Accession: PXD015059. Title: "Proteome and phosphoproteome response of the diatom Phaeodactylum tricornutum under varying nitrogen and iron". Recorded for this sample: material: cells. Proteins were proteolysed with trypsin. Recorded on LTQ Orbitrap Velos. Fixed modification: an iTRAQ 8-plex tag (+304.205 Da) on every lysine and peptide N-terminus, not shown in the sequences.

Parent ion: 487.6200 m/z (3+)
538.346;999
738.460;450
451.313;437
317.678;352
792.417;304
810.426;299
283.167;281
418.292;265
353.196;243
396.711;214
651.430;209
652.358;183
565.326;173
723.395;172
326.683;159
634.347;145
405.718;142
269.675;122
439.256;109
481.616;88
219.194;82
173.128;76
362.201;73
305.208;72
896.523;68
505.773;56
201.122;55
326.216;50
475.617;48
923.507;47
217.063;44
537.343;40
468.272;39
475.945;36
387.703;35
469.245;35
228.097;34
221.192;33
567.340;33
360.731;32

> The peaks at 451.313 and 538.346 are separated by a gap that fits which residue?
The distance between the peaks is 87.033, which fits the residue mass of serine (S), 87.032.

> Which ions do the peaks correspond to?
int SL-CO 173.13, int SL 201.12, y2 2+ 269.68, whole tag 305.21, y3 2+ 326.22, y4-H2O 2+ 360.73, b1 418.29, y1 451.31, precursor-H2O 3+ 481.62, y2 538.35, b2 565.33, b3-H2O 634.35, y3 651.43, b3 652.36, b4 723.40, y4 738.46, b5-H2O 792.42, b5 810.43, y6 896.52, b6 923.51

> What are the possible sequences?
LM(ox)SASLSK (prob. 90%)

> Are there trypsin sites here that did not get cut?
No, none.

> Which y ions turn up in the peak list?
y1, y2, y3, y4 and y6.

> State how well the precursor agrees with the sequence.
Calculated m/z 487.6249 implies an error of -10.1 ppm.

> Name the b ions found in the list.
b1, b2, b3, b4, b5 and b6.